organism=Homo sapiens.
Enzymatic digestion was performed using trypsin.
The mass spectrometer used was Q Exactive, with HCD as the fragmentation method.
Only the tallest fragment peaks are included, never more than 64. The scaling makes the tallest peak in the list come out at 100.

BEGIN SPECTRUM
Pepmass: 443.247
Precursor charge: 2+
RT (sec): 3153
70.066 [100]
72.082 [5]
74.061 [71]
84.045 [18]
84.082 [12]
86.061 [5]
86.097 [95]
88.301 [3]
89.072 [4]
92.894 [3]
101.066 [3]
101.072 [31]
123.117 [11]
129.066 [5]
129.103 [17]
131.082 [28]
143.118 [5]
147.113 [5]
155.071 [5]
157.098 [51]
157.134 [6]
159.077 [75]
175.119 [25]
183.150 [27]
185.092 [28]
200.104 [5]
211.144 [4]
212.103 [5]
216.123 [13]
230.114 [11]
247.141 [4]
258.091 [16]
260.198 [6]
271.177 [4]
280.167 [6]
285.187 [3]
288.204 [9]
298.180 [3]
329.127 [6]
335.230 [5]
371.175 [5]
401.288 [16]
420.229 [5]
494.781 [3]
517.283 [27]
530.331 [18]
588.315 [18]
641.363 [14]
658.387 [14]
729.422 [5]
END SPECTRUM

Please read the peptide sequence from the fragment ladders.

For the precursor at m/z 443.247 in charge state 2+, the neutral mass is 884.479 Da.

In the y series, reading runs from the C-terminus and begins at water plus a proton (19.018):
y1 147.113: +128.095 = K
y2 260.198: +113.085 = L/I
y3 420.229: +160.031 = C(+57.02)
y4 517.283: +97.054 = P
y5 588.315: +71.032 = A
Delta (MH+ - last y): 297.17 = a gap that this step does not resolve

Stepping through the b ions from the N-terminus, beginning from a proton (1.007):
b2 185.092: +184.085 = perhaps P + S (order unknown)
b3 298.180: +113.088 = L/I

The steps fix {184.085}LAPC[Carbamidomethyl]LK, where a mass stands for residues that they leave open. L = Leu or Ile.

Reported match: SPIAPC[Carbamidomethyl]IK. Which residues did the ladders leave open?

184.085 Da is SP, whose residues add up to 184.085.
The peptide's calculated mass is 884.479 Da.

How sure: firm
Ion assignments: {"imm P": 70.066, "imm K-NH3": 84.082, "imm L/I": 86.097, "y1-H2O": 129.103, "y1": 147.113, "a2": 157.098, "b2": 185.092, "y2": 260.198, "b3-H2O": 280.167, "b3": 298.180, "internal-APC[Carbamidomethyl]": 329.127, "internal-PC[Carbamidomethyl]I": 371.175, "y3": 420.229, "y4": 517.283, "y5": 588.315}